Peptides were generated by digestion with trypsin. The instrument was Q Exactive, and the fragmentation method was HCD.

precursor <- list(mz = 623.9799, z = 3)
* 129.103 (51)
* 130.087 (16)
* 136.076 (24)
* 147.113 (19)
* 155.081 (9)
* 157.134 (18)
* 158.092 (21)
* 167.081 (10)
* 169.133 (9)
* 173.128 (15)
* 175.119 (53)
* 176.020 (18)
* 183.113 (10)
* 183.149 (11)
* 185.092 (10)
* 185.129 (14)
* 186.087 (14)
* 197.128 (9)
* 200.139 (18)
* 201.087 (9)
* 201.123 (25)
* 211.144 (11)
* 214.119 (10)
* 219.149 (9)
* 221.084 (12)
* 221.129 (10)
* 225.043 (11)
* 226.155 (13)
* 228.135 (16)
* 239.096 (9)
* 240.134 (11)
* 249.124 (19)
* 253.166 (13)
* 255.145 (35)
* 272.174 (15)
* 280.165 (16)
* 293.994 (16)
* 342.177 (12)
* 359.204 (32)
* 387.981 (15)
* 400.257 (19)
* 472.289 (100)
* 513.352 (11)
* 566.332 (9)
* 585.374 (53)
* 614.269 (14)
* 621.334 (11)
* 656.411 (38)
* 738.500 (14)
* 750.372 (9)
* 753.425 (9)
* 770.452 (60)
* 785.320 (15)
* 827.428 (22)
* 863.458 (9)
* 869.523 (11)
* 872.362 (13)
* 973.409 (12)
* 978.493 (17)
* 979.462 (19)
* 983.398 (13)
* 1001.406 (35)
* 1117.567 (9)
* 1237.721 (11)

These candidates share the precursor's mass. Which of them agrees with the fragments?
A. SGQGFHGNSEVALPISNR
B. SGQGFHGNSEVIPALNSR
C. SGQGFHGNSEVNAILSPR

Best fit: C
A count of matched b and y ions gives 7 for A, 7 for B and 11 for C.

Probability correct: 99%
Interpreted peaks: 175.119 = y1 +R, 272.174 = y2 +P, 359.204 = y3 +S, 472.289 = y4 +L, 585.374 = y5 +I, 656.411 = y6 +A, 770.452 = y7 +N, 869.523 = y8 +V, 614.269 = b6, 872.362 = b9 +GNS, 1001.406 = b10 +E, 158.092 = y1-NH3, 255.145 = y2-NH3, 342.177 = y3-NH3, 228.135 = y4-NH3++, 753.425 = y7-NH3, 983.398 = b10-H2O, 973.409 = a10, 157.134 = internal AI-CO, 167.081 = internal SP-H2O, 173.128 = internal LS-CO, 183.113 = internal LS-H2O, 185.092 = internal SP, 185.129 = internal AI, 186.087 = internal GQ, 201.123 = internal LS, 214.119 = internal VN